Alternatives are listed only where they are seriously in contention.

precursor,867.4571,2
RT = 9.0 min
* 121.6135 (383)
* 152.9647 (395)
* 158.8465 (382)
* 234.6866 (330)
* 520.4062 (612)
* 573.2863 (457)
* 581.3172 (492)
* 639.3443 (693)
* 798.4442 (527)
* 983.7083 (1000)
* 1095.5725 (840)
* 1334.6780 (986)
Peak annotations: y5 (573.2863), b12(2+) (581.3172), b7 (639.3443), y7 (798.4442), y10 (1095.5725), y13 (1334.6780)
Candidate sequences:
1) KEAAPAAPAEPKPAEEK - 90%
Monoisotopic mass: 1732.8996 Da | Source protein: Elongation factor 1-gamma (ASPBRDRAFT_132450, A0A1L9UBW1) | Taxon: Aspergillus brasiliensis | Order taken from the database: K1-A4, P5-A7, P8-E10, P11-K12, P13-K17

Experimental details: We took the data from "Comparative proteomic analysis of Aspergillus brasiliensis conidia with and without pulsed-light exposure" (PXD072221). Taxonomy: Aspergillus brasiliensis CBS 101740. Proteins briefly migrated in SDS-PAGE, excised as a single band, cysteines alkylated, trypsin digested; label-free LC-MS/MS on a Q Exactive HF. The sample: strain: CBS 101740; material: conidia; treatment: pulsed light; dose: 1.24 J/cm2. Protease for the digest: trypsin. Data acquired on Q Exactive HF.